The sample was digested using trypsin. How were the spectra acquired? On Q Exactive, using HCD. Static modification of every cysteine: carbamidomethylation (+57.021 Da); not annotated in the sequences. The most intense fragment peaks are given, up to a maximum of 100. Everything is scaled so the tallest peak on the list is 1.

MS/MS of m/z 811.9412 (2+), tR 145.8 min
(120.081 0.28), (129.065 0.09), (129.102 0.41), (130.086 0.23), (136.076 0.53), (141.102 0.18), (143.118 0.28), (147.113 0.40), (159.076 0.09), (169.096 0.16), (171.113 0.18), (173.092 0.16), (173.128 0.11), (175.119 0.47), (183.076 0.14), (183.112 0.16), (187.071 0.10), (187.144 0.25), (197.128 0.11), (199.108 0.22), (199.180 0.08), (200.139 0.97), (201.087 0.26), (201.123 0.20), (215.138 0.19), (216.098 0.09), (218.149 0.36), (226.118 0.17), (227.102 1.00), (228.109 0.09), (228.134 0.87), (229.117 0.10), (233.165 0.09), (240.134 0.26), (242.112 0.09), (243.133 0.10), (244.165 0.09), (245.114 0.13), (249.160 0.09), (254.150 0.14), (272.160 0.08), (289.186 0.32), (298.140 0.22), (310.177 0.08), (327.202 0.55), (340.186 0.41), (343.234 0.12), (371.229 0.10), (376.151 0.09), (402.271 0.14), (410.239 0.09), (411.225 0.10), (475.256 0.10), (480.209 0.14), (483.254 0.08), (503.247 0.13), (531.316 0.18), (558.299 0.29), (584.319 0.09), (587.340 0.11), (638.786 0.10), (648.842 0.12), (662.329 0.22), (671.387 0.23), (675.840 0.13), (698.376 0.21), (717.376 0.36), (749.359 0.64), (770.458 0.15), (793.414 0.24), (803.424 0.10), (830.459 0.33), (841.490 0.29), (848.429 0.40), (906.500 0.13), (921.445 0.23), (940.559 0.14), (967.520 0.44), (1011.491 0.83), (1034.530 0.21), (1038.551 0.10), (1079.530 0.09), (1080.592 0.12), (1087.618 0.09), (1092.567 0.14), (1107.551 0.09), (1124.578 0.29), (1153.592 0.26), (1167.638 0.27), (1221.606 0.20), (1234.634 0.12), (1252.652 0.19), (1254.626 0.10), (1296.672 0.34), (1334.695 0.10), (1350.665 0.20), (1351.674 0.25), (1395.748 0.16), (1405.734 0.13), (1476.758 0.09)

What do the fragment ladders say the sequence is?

The neutral mass of the precursor (m/z 811.9412, 2+) is 1621.868 Da.

y ions, from the C-terminus, starting at water plus a proton (19.018):
y1 147.113: +128.095 = K
y2 218.149: +71.036 = A
y3 289.186: +71.037 = A
y4 402.271: +113.085 = L/I
y5 531.316: +129.045 = E
y 717.376: +186.060 = a gap that could be W, or A + D, or E + G
y 830.459: +113.083 = L/I
y 967.520: +137.061 = H
y 1080.592: +113.072 = L/I
y 1167.638: +87.046 = S
y 1296.672: +129.034 = E
y 1395.748: +99.076 = V
From: last y ion; to: whole peptide (MH+); difference: 227.13 = a gap that could be A + R, or L/I + N, or Q + V

b ions in order from the N-terminus, measured from a proton (1.007):
b2 228.134: +227.127 = a gap that could be A + R, or L/I + N, or Q + V
b3 327.202: +99.068 = V
b 793.414: +466.212 = a stretch of undetermined residues
b 906.500: +113.086 = L/I
b 1092.567: +186.067 = a gap that could be W, or A + D, or E + G
b 1221.606: +129.039 = E
b 1334.695: +113.089 = L/I
b 1405.734: +71.039 = A
b 1476.758: +71.024 = A
Beyond the last b ion, up to the whole peptide (MH+, less water): 128.11 = K

Sequence with mass gaps: [227.127 Da]VESLHL[186.067 Da]ELAAK. L stands for leucine or isoleucine, which have the same mass.

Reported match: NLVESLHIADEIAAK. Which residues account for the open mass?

The gap of 227.127 is NL, calculated 227.127.
The gap of 186.067 is AD, calculated 186.064.
The peptide's calculated mass is 1621.868 Da.

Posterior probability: 99%
Marked peaks: y1 +K (147.113) | y2 +A (218.149) | y3 +A (289.186) | y4 +I (402.271) | y5 +E (531.316) | y7 +AD (717.376) | y8 +I (830.459) | y9 +H (967.520) | y10 +L (1080.592) | y11 +S (1167.638) | y11(2+) (584.319) | y12 +E (1296.672) | y12(2+) (648.842) | y13 +V (1395.748) | y13(2+) (698.376) | b2 +NL (228.134) | b3 +V (327.202) | b7 (793.414) | b8 +I (906.500) | b10 +AD (1092.567) | b11 +E (1221.606) | b12 +I (1334.695) | b13 +A (1405.734) | b14 +A (1476.758) | y1-18 (129.102) | y1-17 (130.086) | y2-17 (201.123) | y3-17 (272.160) | y9-18(2+) (475.256) | b3-17 (310.177) | a2 (200.139) | p-17(2+) (803.424)